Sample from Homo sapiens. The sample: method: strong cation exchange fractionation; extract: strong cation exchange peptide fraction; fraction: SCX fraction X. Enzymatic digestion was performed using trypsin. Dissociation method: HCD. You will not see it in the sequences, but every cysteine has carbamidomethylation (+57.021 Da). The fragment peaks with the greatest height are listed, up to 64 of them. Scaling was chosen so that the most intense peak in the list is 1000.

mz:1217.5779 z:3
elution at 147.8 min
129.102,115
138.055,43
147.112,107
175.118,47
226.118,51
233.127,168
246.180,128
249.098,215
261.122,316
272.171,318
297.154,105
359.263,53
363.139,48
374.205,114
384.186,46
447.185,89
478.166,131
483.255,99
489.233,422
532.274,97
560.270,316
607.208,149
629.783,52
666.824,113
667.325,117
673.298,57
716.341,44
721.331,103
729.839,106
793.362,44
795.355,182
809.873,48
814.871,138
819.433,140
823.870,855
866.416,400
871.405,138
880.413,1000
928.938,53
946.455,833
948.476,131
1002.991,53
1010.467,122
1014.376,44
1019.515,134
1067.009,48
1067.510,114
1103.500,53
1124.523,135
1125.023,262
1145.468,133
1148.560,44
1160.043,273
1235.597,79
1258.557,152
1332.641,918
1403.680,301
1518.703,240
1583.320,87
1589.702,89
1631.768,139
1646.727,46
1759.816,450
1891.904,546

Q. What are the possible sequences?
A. [-17.0265]-QHNDECKHLLSLMGIPYLDAPSEAEASCAALVK (0.99)

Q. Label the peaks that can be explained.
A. 147.11 -> y1, 246.18 -> y2, 359.26 -> y3, 819.43 -> y8, 948.48 -> y9, 1019.52 -> y10, 1148.56 -> y11, 1235.60 -> y12, 1332.64 -> y13, 666.82 -> y13++, 1403.68 -> y14, 1518.70 -> y15, 1891.90 -> y18, 946.46 -> y18++, 1002.99 -> y19++, 249.10 -> b2, 363.14 -> b3, 478.17 -> b4, 607.21 -> b5, 1145.47 -> b9, 1258.56 -> b10, 629.78 -> b10++, 673.30 -> b11++, 729.84 -> b12++, 1589.70 -> b13, 795.36 -> b13++, 1646.73 -> b14, 823.87 -> b14++, 1759.82 -> b15, 880.41 -> b15++, 928.94 -> b16++, 1010.47 -> b17++, 1067.01 -> b18++, 1124.52 -> b19++, 1160.04 -> b20++, 129.10 -> y1-H2O, 1014.38 -> b8-H2O, 721.33 -> b12-NH3++, 814.87 -> b14-H2O++, 871.41 -> b15-H2O++, 233.13 -> int. PY-CO, 261.12 -> int. PY, 374.21 -> int. IPY, 489.23 -> int. PYLD, 560.27 -> int. PYLDA, 667.33 -> y13++ isotope, 1067.51 -> b18++ isotope, 1125.02 -> b19++ isotope

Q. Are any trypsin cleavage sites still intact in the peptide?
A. The chain stayed uncut after K7, which makes 1.